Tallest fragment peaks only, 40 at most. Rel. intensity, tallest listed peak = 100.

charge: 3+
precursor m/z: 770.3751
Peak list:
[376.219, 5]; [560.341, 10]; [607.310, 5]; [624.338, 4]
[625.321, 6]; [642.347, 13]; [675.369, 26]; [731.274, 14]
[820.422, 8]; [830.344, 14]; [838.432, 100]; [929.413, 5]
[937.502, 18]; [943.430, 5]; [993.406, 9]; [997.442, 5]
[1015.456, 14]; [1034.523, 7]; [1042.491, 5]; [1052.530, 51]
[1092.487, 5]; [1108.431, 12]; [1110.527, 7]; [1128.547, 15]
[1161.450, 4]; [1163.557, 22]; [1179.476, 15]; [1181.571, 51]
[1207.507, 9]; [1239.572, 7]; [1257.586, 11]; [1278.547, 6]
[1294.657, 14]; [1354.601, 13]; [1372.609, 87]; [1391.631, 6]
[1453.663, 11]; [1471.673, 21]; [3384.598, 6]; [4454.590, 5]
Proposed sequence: SNDLLVDEEIEDVYDALTQK
Match confidence: 90%
Modifications: none
Molecular formula: C99H157N23O40
Calculated mass: 2308.0958 Da
Precursor error: +3.3 ppm
Intensity explained: 81%
Bond coverage: 9 of 19
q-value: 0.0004
Source protein: 2-hydroxyacyl-CoA dehydratase (CD630_17490, Q186V7)
Organism: Clostridioides difficile
Fragment matches: 376.22 y3+; 560.34 y5+; 624.34 b6-H2O+; 625.32 b6-NH3+; 642.35 b6+; 675.37 y6+; 820.42 y7-H2O+; 838.43 y7+; 937.50 y8+; 997.44 b9-H2O+; 1015.46 b9+; 1034.52 y9-H2O+; 1052.53 y9+; 1110.53 b10-H2O+; 1128.55 b10+; 1163.56 y10-H2O+; 1181.57 y10+; 1239.57 b11-H2O+; 1257.59 b11+; 1294.66 y11+; 1354.60 b12-H2O+; 1372.61 b12+; 1453.66 b13-H2O+; 1471.67 b13+

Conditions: This sample is of Clostridioides difficile 630 origin. Recorded for this sample: strain: 630; method: 15N metabolic labelling; ZIC-HILIC fractionation; nanoLC FT-ICR MS/MS. Proteins were digested with trypsin.